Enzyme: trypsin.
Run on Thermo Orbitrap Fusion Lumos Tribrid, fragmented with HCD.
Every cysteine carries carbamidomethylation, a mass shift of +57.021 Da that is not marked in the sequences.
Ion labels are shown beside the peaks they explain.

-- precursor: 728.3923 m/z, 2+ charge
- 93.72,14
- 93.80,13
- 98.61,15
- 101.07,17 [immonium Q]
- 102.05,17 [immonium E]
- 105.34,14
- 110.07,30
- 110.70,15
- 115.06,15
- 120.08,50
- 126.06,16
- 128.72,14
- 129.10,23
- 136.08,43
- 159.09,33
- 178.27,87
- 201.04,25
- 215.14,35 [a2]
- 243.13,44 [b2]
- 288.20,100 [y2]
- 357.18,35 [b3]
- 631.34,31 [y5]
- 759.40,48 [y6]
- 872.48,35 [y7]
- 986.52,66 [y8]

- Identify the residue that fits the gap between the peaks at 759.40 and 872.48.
  The peaks are 113.08 apart, matching leucine or isoleucine (L/I) with residue mass 113.08.

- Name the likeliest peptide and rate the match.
  IENLNIQVEDIR 99%

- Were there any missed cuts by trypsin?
  No missed sites.

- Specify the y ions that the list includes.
  y2, y5, y6, y7 and y8.

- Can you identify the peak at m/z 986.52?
  The peak at m/z 986.52 is the ion y8, which here means the last 8 residues (NIQVEDIR), charge 1+.

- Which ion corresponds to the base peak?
  m/z 288.20 represents y2, namely the last 2 residues (IR), charge 1+.